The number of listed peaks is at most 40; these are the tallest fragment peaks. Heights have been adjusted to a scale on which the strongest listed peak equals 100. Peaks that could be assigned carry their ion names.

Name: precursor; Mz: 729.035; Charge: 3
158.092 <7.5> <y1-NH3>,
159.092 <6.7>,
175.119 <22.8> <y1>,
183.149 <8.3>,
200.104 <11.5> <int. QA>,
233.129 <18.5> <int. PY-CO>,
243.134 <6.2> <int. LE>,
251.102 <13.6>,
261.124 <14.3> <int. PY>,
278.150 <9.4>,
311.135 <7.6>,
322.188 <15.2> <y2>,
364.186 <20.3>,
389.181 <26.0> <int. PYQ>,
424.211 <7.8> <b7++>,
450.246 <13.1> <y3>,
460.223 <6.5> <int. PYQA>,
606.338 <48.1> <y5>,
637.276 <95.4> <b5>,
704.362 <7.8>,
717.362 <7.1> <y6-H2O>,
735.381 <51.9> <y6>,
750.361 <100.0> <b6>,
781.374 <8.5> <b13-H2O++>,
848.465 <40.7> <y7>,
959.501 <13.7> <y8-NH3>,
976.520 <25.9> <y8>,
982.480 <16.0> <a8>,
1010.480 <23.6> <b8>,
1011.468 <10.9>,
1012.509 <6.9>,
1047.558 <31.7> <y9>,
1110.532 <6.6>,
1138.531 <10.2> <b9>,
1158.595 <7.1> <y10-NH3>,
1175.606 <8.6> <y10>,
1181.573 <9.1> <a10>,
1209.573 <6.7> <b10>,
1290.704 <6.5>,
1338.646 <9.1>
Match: RMAYDLPYQAQLEGVQFR
Confidence: 0.99
Modified residues: none | Bond coverage: 12 of 17 | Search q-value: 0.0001 | Organism: Dreissena polymorpha | Residues whose order the peaks leave open: R1-D5, G14-V15

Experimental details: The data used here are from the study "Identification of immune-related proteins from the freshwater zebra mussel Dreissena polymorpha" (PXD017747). The specimen is from Dreissena polymorpha. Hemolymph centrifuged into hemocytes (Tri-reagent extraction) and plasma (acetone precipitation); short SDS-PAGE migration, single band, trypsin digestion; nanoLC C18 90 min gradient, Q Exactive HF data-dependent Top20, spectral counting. Digested with trypsin. MS used: Q Exactive HF.